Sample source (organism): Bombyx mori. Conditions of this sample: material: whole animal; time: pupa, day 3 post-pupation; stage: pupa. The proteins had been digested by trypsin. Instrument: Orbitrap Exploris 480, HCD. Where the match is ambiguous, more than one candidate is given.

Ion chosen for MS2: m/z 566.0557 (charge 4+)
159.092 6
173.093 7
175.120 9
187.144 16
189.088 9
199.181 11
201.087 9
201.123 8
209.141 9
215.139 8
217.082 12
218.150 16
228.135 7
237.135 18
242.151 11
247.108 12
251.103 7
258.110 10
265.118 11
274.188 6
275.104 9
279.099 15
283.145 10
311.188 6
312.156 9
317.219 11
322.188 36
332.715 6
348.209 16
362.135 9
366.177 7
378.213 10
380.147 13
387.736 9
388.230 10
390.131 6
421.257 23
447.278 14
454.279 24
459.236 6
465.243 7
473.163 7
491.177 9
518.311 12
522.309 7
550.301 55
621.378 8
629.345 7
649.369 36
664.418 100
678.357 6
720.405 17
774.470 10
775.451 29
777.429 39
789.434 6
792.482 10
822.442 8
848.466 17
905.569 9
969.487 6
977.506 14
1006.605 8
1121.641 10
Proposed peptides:
* AIHVEVAGAEYDTLQPIHVAK - very strong, 99%
Explained intensity: 76%; Backbone bonds with an ion: 16 of 20; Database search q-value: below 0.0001; Precursor neutral mass: 2260.194 Da
Assigned peaks: y2 at 218.150, y3 at 317.219, y4 at 454.279, y6 at 664.418, y6²⁺ at 332.715, y7 at 792.482, y8 at 905.569, y9 at 1006.605, y10 at 1121.641, b3 at 322.188, b4 at 421.257, b5 at 550.301, b6 at 649.369, b7 at 720.405, b8 at 777.429, b9 at 848.466, b10 at 977.506, y2-NH3 at 201.123, y7-NH3 at 775.451, y7-NH3²⁺ at 388.230, a5 at 522.309, a6 at 621.378, int. AE-CO at 173.093, int. TL-CO at 187.144, int. DT-CO at 189.088, int. AE at 201.087, int. HV-CO at 209.141, int. TL at 215.139, int. DT at 217.082, int. VAG at 228.135, int. HV at 237.135, int. LQ at 242.151, int. YD-CO at 251.103, int. GAE at 258.110, int. YD at 279.099, int. YDT-H2O at 362.135, int. HVE at 366.177, int. YDT at 380.147, int. PIHVA at 518.311